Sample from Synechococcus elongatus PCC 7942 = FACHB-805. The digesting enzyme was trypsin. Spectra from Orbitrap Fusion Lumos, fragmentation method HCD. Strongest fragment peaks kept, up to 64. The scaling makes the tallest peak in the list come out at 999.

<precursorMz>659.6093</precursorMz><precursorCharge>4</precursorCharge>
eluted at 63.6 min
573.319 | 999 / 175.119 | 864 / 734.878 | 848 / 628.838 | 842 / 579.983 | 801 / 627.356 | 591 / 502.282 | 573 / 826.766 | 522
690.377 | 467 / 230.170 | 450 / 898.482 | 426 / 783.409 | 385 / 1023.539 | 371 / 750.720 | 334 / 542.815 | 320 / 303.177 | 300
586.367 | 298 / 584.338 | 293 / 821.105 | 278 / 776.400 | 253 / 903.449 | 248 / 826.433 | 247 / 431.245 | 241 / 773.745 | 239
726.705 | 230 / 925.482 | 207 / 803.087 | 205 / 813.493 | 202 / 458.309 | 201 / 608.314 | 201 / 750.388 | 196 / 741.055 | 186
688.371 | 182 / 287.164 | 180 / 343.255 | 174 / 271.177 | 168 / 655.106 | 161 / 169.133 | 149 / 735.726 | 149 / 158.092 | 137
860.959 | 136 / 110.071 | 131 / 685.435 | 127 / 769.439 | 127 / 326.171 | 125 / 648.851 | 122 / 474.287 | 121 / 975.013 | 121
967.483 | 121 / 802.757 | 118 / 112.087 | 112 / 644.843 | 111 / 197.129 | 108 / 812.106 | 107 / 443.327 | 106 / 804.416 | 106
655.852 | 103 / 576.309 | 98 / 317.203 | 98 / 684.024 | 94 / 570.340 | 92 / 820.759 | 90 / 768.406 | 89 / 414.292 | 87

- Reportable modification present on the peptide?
  Yes, modified as follows: a TMT 6/10/11-plex tag on the N-terminus.

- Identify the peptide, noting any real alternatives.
  [TMT6plex]-SNAAPVELRPDGDRDQVQAVIR (confidence 0.99)

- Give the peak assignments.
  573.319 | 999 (b4) / 175.119 | 864 (y1) / 734.878 | 848 (y13++) / 628.838 | 842 (y11++) / 579.983 | 801 (y15+++) / 627.356 | 591 (n/a) / 502.282 | 573 (b3) / 826.766 | 522 (n/a)
690.377 | 467 (b11++) / 230.170 | 450 (whole tag) / 898.482 | 426 (b7) / 783.409 | 385 (b20+++) / 1023.539 | 371 (y18-NH3++) / 750.720 | 334 (b19+++ isotope) / 542.815 | 320 (y9++) / 303.177 | 300 (n/a)
586.367 | 298 (y5) / 584.338 | 293 (b9++) / 821.105 | 278 (b21+++) / 776.400 | 253 (b13++) / 903.449 | 248 (b15-NH3++) / 826.433 | 247 (n/a) / 431.245 | 241 (b2) / 773.745 | 239 (y21+++)
726.705 | 230 (b18+++) / 925.482 | 207 (y16-NH3++) / 803.087 | 205 (n/a) / 813.493 | 202 (y7) / 458.309 | 201 (y4) / 608.314 | 201 (b15+++) / 750.388 | 196 (b19+++) / 741.055 | 186 (n/a)
688.371 | 182 (y18+++) / 287.164 | 180 (n/a) / 343.255 | 174 (n/a) / 271.177 | 168 (y2-NH3) / 655.106 | 161 (p-H2O++++) / 169.133 | 149 (int. PV-CO) / 735.726 | 149 (y20+++) / 158.092 | 137 (y1-NH3)
860.959 | 136 (y15-NH3++) / 110.071 | 131 (n/a) / 685.435 | 127 (y6) / 769.439 | 127 (b6) / 326.171 | 125 (int. PVE) / 648.851 | 122 (n/a) / 474.287 | 121 (a3) / 975.013 | 121 (y17-NH3++)
967.483 | 121 (b16-NH3++) / 802.757 | 118 (n/a) / 112.087 | 112 (imm(R-NH3)) / 644.843 | 111 (n/a) / 197.129 | 108 (int. PV) / 812.106 | 107 (n/a) / 443.327 | 106 (n/a) / 804.416 | 106 (y14-NH3++)
655.852 | 103 (n/a) / 576.309 | 98 (n/a) / 317.203 | 98 (b1) / 684.024 | 94 (b17+++) / 570.340 | 92 (n/a) / 820.759 | 90 (n/a) / 768.406 | 89 (n/a) / 414.292 | 87 (n/a)

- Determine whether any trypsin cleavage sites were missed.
  1 left uncut: after R14.

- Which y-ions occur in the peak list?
  y1, y4, y5, y6, y7, y9, y11, y13, y15, y18, y20 and y21.

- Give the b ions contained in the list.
  b1, b2, b3, b4, b6, b7, b9, b11, b13, b15, b17, b18, b19, b20 and b21.

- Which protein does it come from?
  Phycobilisome rod linker polypeptide (Synpcc7942_1050, Q31PD9), residues 16 to 37 (shared; other genes: 1).